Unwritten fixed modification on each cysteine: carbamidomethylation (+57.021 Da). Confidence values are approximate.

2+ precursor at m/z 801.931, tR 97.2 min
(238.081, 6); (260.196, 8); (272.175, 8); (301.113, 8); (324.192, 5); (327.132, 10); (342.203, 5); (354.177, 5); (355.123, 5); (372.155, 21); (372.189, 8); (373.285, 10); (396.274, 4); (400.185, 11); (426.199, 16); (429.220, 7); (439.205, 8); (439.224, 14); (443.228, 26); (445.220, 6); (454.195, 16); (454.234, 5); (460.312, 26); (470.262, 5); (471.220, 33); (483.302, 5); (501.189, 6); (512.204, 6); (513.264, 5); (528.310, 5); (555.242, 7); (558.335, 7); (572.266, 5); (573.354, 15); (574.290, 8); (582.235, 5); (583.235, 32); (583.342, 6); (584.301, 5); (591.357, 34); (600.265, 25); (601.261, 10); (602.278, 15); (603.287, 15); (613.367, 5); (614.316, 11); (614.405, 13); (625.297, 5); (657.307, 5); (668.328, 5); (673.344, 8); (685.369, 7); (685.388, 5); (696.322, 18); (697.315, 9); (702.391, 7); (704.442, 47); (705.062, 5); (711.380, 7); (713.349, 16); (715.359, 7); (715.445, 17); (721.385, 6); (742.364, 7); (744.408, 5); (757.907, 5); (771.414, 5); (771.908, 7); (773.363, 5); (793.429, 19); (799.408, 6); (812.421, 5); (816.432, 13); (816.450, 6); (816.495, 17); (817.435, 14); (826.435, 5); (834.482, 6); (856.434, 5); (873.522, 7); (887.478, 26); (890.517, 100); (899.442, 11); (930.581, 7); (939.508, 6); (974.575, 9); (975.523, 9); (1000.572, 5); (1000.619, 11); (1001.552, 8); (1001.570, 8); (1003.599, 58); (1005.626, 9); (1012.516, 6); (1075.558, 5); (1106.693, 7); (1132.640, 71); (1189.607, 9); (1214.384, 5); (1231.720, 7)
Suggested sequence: AEGNVELWLMSLLK
Conf.: 0.50
Other contenders: AEGNVEIWLMSLLK [0.50]
Measured neutral mass: 1601.847 Da
What each peak is (top candidate):
y2: 260.196
y3: 373.285
y4: 460.312
y5: 591.357
y6: 704.442
y7: 890.517
y8: 1003.599
y9: 1132.640
y10: 1231.720
b4: 372.155
b5: 471.220
b6: 600.265
b7: 713.349
b8: 899.442
b9: 1012.516
y5-H2O: 573.354
y13-NH3++: 757.907
b4-NH3: 355.123
b5-NH3: 454.195
b6-NH3: 583.235
b7-NH3: 696.322
a5: 443.228
a6: 572.266
p-NH3++: 793.429
internal EGN: 301.113
internal VEL-H2O: 324.192
internal VEL: 342.203
internal EGNV: 400.185

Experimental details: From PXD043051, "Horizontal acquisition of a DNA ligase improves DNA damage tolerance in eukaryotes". Organism(s): Adineta vaga. Conditions of this sample: material: whole animal soluble protein extract. Peptides were produced with trypsin as the protease. MS instrument: timsTOF Pro.